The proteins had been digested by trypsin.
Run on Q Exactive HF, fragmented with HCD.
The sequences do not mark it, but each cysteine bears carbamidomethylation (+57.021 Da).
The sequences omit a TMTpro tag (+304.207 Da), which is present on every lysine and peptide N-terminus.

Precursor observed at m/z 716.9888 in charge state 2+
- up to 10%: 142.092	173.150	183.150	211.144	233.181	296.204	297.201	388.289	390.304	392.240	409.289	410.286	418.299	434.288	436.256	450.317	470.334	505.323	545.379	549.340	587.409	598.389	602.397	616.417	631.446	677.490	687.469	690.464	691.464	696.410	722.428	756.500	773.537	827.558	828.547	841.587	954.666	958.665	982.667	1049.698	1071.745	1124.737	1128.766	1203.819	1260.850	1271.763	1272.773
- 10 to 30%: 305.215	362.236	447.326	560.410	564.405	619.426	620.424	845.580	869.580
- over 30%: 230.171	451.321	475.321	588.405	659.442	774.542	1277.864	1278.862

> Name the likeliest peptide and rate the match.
{"GLLAPLLK": "very likely, 90%"}

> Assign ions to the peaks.
| m/z | ion |
|---|---|
| 183.150 | internal PL-CO |
| 211.144 | internal PL |
| 305.215 | tag ion |
| 362.236 | b1 |
| 447.326 | a2 |
| 451.321 | y1 |
| 475.321 | b2 |
| 560.410 | a3 |
| 564.405 | y2 |
| 588.405 | b3 |
| 631.446 | a4 |
| 659.442 | b4 |
| 677.490 | y3 |
| 756.500 | b5 |
| 774.542 | y4 |
| 828.547 | y5-NH3 |
| 841.587 | a6 |
| 845.580 | y5 |
| 869.580 | b6 |
| 954.666 | a7 |
| 958.665 | y6 |
| 982.667 | b7 |
| 1071.745 | y7 |

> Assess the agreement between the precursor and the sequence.
Computed m/z 716.9910, giving -3.0 ppm error.

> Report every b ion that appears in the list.
b1, b2, b3, b4, b5, b6 and b7.